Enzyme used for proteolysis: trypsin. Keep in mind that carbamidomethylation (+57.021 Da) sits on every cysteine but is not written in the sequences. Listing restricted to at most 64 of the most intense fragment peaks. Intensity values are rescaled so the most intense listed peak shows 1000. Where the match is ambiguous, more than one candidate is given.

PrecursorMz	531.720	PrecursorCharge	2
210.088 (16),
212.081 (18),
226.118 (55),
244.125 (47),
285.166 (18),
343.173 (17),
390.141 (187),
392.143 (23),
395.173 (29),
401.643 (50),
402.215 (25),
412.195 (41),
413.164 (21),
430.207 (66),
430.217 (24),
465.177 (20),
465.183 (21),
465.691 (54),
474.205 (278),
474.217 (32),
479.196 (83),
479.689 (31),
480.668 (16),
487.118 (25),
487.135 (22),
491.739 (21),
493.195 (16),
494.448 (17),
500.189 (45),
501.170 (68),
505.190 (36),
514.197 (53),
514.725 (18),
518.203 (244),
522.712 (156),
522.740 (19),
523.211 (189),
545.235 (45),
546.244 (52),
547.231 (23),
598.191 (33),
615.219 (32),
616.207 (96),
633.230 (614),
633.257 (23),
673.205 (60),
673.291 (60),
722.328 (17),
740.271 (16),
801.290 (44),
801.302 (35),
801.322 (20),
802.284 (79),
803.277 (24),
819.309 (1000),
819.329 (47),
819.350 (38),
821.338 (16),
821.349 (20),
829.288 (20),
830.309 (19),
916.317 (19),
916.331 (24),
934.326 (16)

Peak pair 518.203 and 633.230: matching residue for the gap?
A gap of 115.027 fits aspartate (D), residue mass 115.027.

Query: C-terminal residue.
The residue is lysine (K).

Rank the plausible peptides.
DKWDQY[Phospho]K
Match confidence: secure

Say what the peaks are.
226.12,b2-H2O
244.13,b2
390.14,y2
401.64,y5-NH3²⁺
402.22,a3
412.20,b3-H2O
430.21,b3
465.69,y6-NH3²⁺
474.21,y6²⁺
487.12,internal-DQY[Phospho]
500.19,y3-H2O
501.17,y3-NH3
518.20,y3
522.71,p-H2O²⁺
523.21,p-NH3²⁺
545.24,b4
615.22,y4-H2O
616.21,y4-NH3
633.23,y4
673.21,internal-WDQY[Phospho]
673.29,b5
801.30,y5-H2O
802.28,y5-NH3
819.31,y5
916.32,b6

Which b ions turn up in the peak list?
b2, b3, b4, b5 and b6.